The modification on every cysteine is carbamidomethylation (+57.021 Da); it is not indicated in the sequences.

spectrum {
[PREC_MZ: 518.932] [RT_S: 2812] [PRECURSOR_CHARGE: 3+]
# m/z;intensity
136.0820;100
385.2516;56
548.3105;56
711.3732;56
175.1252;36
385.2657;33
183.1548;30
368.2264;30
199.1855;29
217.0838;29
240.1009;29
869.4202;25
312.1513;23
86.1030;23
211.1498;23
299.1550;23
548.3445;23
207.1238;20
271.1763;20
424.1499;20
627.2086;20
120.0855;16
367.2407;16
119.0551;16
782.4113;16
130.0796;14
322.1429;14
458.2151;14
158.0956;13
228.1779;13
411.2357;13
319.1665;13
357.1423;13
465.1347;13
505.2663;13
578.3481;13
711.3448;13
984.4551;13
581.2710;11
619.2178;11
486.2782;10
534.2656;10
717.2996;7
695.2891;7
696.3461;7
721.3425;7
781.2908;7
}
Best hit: ILSEQDSAYYPLR
Reliability: very strong, 99%
Mods: none; Formula: C70H107N17O23; Monoisotopic mass: 1553.7726 Da; Explained intensity: 28%; Bond coverage: 6 of 12; Precursor neutral mass: 1553.774 Da; Stretches of unproven order: L2-Q5, D6-S7, P11-R13
Peak annotations: 271.1763 [y2-NH3]; 367.2407 [y3-H2O]; 368.2264 [y3-NH3]; 385.2516 [y3]; 458.2151 [internal LSEQ]; 548.3105 [y4]; 711.3732 [y5]; 721.3425 [y12^2]; 782.4113 [y6]; 984.4551 [y8]

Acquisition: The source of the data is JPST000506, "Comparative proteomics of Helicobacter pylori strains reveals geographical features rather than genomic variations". The sample: organism: Helicobacter pylori. The protease used was trypsin.